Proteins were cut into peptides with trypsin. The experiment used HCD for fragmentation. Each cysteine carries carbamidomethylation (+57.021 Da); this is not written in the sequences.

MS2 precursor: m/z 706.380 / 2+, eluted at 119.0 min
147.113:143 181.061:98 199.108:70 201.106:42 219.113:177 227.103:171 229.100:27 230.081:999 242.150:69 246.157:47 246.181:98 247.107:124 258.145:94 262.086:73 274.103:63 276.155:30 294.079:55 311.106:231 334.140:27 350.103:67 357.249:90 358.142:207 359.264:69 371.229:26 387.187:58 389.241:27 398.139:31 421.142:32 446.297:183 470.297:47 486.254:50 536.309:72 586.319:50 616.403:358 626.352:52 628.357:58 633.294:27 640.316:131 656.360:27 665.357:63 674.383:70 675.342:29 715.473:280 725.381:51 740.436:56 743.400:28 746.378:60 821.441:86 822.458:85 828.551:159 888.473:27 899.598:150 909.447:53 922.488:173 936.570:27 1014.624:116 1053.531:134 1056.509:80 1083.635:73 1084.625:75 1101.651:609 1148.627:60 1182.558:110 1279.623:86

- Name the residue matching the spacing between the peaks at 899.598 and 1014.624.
  The residue matching the gap of 115.026 is aspartate (D), residue mass 115.027.

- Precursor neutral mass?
  Evaluating 2 × (m/z − 1.00728) gives 1410.745 Da.

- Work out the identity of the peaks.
  147.113 (y1), 246.181 (y2), 359.264 (y3), 446.297 (y4), 616.403 (y6), 715.473 (y7), 828.551 (y8), 899.598 (y9), 1014.624 (y10), 1101.651 (y11), 311.106 (b2), 398.139 (b3), 1083.635 (y11-H2O), 1084.625 (y11-NH3), 247.107 (b2-CH4SO), 334.140 (b3-CH4SO), 674.383 (parent-CH4SO²⁺), 258.145 (internal GLS), 274.103 (internal SDA), 350.103 (internal M[Oxidation]SD), 371.229 (internal GLSL), 387.187 (internal SDAL), 421.142 (internal M[Oxidation]SDA)

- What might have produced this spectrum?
  YM[Oxidation]SDALVGLSLVK
Conf.: 99%

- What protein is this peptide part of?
  Uncharacterized protein (B9G79_07445, A0A1Z3N7K0, Bdellovibrio bacteriovorus), residues 45 to 57.

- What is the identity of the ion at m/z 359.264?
  The peak at m/z 359.264 is the ion y3, which here means the last 3 residues (LVK), charge 1+.

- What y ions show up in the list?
  y1, y2, y3, y4, y6, y7, y8, y9, y10 and y11.